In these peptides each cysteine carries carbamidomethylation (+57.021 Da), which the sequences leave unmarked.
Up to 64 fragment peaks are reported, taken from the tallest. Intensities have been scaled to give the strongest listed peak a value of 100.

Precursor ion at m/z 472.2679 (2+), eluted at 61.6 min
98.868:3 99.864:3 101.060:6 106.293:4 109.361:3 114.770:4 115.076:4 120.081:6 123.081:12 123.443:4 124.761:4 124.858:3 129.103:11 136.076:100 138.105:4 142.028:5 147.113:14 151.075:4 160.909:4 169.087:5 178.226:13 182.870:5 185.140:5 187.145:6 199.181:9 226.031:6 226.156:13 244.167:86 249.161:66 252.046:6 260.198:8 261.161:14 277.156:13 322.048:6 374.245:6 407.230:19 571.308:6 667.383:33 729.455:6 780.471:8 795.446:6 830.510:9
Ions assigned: immonium F at 120.081, y1-H2O at 129.103, immonium Y at 136.076, y1 at 147.113, y2-H2O at 226.156, y2 at 244.167, a2 at 249.161, int LF at 261.161, b2 at 277.156, int LFL at 374.245, y3 at 407.230, y5 at 667.383, y6 at 780.471
Shortlist:
1) YLFLYPK | 98%
Modifications: none
Formula: C50H70N8O10
Calculated monoisotopic mass: 942.5215 Da
Error: -0.3 ppm
Cleavages seen: 5 of 6
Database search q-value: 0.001
Protein: Uncharacterized protein (PBANKA_1308000, A0A509AN02)
Residues: 6038-6044
Organism: Plasmodium berghei
Neutral mass: 942.521 Da
Residues the ladder does not order: F3-L4

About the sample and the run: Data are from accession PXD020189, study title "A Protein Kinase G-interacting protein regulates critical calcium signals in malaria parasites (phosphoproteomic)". Origin (species): Plasmodium berghei ANKA. Sample conditions: strain: ANKA. Enzyme used for proteolysis: trypsin. Measurements were performed with Orbitrap Fusion Lumos as the instrument.